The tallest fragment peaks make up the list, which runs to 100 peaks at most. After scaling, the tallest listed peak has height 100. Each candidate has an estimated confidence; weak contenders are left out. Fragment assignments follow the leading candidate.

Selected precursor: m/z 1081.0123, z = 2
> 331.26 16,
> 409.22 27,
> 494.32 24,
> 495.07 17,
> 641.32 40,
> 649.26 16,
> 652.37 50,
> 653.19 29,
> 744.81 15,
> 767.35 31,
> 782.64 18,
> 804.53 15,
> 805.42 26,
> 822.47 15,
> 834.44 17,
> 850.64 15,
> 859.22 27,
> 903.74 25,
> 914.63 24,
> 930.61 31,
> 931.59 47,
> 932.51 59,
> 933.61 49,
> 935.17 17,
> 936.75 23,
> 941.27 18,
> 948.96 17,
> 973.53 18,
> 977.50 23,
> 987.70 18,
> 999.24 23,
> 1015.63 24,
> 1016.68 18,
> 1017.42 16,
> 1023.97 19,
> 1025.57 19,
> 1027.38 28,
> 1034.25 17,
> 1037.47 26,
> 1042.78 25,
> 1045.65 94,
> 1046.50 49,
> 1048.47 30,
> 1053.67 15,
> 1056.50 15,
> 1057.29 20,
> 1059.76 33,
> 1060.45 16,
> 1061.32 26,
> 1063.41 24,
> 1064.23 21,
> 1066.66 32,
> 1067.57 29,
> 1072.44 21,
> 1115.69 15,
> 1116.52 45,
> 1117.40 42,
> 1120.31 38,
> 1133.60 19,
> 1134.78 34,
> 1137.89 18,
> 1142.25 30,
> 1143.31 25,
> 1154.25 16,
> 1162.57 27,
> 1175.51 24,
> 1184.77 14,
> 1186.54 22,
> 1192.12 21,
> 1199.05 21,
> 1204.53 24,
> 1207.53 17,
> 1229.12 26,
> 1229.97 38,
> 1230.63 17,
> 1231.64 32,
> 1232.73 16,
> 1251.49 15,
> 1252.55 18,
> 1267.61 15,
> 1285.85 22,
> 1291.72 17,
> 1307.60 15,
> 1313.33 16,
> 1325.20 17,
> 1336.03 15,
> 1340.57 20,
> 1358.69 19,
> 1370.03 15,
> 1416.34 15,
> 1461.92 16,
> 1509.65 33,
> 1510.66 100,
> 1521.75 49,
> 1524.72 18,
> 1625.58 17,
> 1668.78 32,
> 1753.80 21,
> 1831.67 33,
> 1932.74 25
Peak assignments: b1 at 331.26, y3 at 409.22, b2 at 494.32, b3 at 641.32, y5 at 652.37, y6 at 767.35, b4 at 804.53, y12^2 at 834.44, y7 at 930.61, b5 at 932.51, b6 at 1045.65, b6 iso1 at 1046.50, y8 at 1116.52, b7 at 1231.64, b7 iso1 at 1232.73, b9 at 1509.65
Putative peptide: (tmt)-TYFYQLWYDQDYAR
Posterior probability: 99%
Alternative assignments: none
Chemical formula: C101[13C]4H138N21[15N]O28 | Monoisotopic mass: 2160.0155 Da | Error: -2.5 ppm | Matched intensity: 23% | Bond coverage: 10 of 13 | Protein: DNA (cytosine-5)-methyltransferase 1 (DNMT1, P26358) | Residues: 862-875 | Order taken from the database: Q10-D11, Y12-R14

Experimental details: organism=Homo sapiens. Sample details: fraction: 2. Enzyme used for proteolysis: trypsin. The peptide ions were fragmented by CID; the mass spectrometer was Orbitrap Fusion Lumos. Fragment tolerance: 0.5 m/z.